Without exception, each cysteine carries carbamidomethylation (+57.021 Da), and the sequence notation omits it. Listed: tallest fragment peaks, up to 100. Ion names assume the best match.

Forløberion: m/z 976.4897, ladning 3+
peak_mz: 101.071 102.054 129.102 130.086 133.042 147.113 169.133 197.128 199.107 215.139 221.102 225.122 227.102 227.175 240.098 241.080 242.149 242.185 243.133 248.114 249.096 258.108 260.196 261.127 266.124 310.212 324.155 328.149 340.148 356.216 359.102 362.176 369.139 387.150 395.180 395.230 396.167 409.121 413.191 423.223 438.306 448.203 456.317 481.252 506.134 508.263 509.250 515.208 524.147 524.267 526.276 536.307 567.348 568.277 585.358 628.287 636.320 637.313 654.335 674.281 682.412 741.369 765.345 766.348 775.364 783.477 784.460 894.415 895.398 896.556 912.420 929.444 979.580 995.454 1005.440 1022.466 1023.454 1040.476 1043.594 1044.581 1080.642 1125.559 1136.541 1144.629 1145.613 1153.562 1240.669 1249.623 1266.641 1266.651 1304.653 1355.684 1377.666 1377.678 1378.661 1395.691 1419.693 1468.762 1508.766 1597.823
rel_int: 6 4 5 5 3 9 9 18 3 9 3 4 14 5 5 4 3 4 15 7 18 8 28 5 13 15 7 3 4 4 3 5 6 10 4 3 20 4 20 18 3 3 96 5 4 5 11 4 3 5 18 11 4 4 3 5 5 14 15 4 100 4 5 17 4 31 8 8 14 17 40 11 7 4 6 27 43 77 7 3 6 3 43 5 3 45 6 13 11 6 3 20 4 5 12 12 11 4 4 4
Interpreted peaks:
* 147.113 = y1+ +K
* 260.196 = y2+ +L
* 456.317 = y4+ +PV
* 585.358 = y5+ +E
* 682.412 = y6+ +P
* 896.556 = y8+ +LT
* 1144.629 = y10+ +TM(ox)
* 1304.653 = y11+ +C
* 1419.693 = y12+ +D
* 266.124 = b2+ +QH
* 413.191 = b3+ +F
* 526.276 = b4+ +I
* 654.335 = b5+ +Q
* 912.420 = b7+ +EE
* 1040.476 = b8+ +Q
* 1153.562 = b9+ +I
* 1266.651 = b10+ +L
* 1395.691 = b11+ +E
* 1508.766 = b12+ +I
* 129.102 = y1-H2O+
* 130.086 = y1-NH3+
* 242.185 = y2-H2O+
* 438.306 = y4-H2O+
* 567.348 = y5-H2O+
* 979.580 = y9-CH4SO+
* 1355.684 = y12-CH4SO+
* 1468.762 = y13-CH4SO+
* 248.114 = b2-H2O+
* 249.096 = b2-NH3+
* 395.180 = b3-H2O+
* 396.167 = b3-NH3+
* 508.263 = b4-H2O+
* 509.250 = b4-NH3+
* 636.320 = b5-H2O+
* 637.313 = b5-NH3+
* 766.348 = b6-NH3+
* 894.415 = b7-H2O+
* 895.398 = b7-NH3+
* 448.203 = b7-NH3++
* 1022.466 = b8-H2O+
* 1023.454 = b8-NH3+
* 1136.541 = b9-NH3+
* 568.277 = b9-H2O++
* 1249.623 = b10-NH3+
* 1377.678 = b11-H2O+
* 1378.661 = b11-NH3+
* 101.071 = a1+
* 169.133 = int. PV-CO
* 197.128 = int. PV
* 199.107 = int. TP
* 215.139 = int. LT
* 225.122 = int. LE-H2O
* 227.102 = int. PE
* 227.175 = int. IL
* 240.098 = int. QE-H2O
* 242.149 = int. IQ
* 243.133 = int. LE
* 258.108 = int. QE
* 261.127 = int. M(ox)L
* 310.212 = int. PVL
* 324.155 = int. PEP
* 328.149 = int. TPE
* 356.216 = int. ILE
* 362.176 = int. TM(ox)L
* 369.139 = int. QEE-H2O
* 387.150 = int. QEE
* 409.121 = int. CTM(ox)
* 423.223 = int. PEPV
* 515.208 = int. QEEQ
* 524.147 = int. DCTM(ox)
* 536.307 = int. PEPVL
* 102.054 = imm. E
* 133.042 = imm. C(cam)
Possible sequences:
1. QHFIQEEQILEIDCTM(ox)LTPEPVLK | 0.99
Modifications: oxidation on M16 | Calculated monoisotopic mass: 2926.4456 Da | Mass error: +0.6 ppm | Intensity explained: 87% | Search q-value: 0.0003 | Order not shown by the fragments: Q1-H2, T15-M16, L17-T18, P21-V22

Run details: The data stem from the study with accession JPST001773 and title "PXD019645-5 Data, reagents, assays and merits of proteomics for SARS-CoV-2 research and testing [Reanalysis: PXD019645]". Cell lysate digested and fractionated offline (about 48 fractions); fractions analysed by LC-MS/MS on an Orbitrap Fusion Lumos, processed with MaxQuant. Protein digestion was performed with trypsin. The peptides were measured on Orbitrap Fusion Lumos.